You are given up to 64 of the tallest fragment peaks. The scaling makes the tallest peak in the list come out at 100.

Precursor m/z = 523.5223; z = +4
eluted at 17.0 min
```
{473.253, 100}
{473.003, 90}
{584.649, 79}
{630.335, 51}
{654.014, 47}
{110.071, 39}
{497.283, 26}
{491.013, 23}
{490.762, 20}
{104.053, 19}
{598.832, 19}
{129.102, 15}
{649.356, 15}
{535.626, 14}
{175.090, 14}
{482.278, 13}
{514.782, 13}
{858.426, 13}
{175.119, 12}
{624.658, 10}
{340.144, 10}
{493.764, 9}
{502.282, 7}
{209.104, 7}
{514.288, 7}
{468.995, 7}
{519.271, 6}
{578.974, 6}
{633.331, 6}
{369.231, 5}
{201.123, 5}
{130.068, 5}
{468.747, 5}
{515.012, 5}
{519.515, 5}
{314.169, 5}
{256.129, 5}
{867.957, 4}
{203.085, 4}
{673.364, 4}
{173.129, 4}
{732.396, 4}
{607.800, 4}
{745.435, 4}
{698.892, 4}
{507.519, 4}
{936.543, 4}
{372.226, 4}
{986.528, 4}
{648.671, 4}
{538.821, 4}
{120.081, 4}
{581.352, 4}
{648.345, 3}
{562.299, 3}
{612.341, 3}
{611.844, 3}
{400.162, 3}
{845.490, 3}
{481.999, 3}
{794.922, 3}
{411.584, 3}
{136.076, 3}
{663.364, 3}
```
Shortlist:
1) MAHFDQERIPERVVHAR	high, 99%
Molecular formula: C90H143N31O25S | Theoretical neutral mass: 2090.0592 Da | Precursor mass error: +0.4 ppm | Explained intensity: 70% | Cleavages seen: 10 of 16 | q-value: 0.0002 | Protein match: Catalase (Amuc_2070, B2UPA8) | Order taken from the database: Q6-E7, I9-E11, V13-A16
Fragment matches: M immonium 104.053 | H immonium 110.071 | F immonium 120.081 | a2 175.090 | y1 175.119 | b2 203.085 | AH internal 209.104 | b3 340.144 | y6(2+) 369.231 | HFD internal 400.162 | y10(3+) 411.584 | y15(4+) 473.003 | y15(4+) M+1 473.253 | y16(4+) 490.762 | y16(4+) M+1 491.013 | y12(3+) 497.283 | p-17(4+) 519.271 | y13(3+) 535.626 | y9(2+) 538.821 | y5 581.352 | y14(3+) 584.649 | y15(3+) 630.335 | y16(3+) 654.014 | y14-17(2+) 867.957
Probable second peptide in the scan: SIIVATGASAR, 2+, precursor 523.30. Ions: b2 201.123 | y6 562.299 | y7 633.331 | y8 732.396 | y9 845.490

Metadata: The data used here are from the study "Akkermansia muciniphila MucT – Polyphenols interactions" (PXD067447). Material from Akkermansia muciniphila ATCC BAA-835 was analysed. Experimental condition: strain: MucT (ATCC BAA-835); material: cells; medium: basal medium; treatment: vehicle control; time: 12 h. The protein sample was treated with trypsin for digestion. Spectra were acquired by HCD fragmentation; the instrument was Orbitrap Exploris 480.